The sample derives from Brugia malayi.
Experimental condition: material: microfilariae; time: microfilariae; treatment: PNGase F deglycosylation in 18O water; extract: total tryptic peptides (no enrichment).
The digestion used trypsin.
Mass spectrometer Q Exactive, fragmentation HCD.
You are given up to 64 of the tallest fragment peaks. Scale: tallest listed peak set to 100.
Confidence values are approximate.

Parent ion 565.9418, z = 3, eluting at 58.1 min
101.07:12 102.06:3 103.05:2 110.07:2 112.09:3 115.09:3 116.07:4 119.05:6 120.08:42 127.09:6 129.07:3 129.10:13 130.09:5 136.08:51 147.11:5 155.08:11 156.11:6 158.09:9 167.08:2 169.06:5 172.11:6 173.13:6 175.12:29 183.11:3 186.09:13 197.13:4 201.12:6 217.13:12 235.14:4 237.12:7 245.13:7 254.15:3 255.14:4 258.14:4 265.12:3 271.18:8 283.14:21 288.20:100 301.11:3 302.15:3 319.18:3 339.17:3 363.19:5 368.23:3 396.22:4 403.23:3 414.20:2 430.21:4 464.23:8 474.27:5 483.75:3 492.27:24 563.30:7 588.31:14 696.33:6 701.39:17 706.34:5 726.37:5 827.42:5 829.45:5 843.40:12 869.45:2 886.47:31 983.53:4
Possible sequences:
  KIGDEYYTYVTSEK (confidence 99%)
Modified residues: none
Chemical formula: C77H114N16O27
Monoisotopic mass: 1694.8039 Da
Share of listed intensity explained: 19%
Bonds covered: 7 of 13
Assigned peaks:
mz,ion
136.08,immonium Y
129.10,y1-H2O
464.23,y4
563.30,y5
706.34,b6
726.37,y6
147.11,y1
827.42,y7
130.09,y1-NH3
363.19,y3
258.14,y2-H2O
396.22,b4-H2O
102.06,immonium E
Probably co-isolated: FPGQLNADLR, 2+, precursor 565.80. Ions: y1 175.12, b2 245.13, y2 288.20, b3 302.15, y3 403.23, b4 430.21, y4 474.27, y5 588.31, y6 701.39, y7 829.45, b8 843.40, y8 886.47, y9 983.53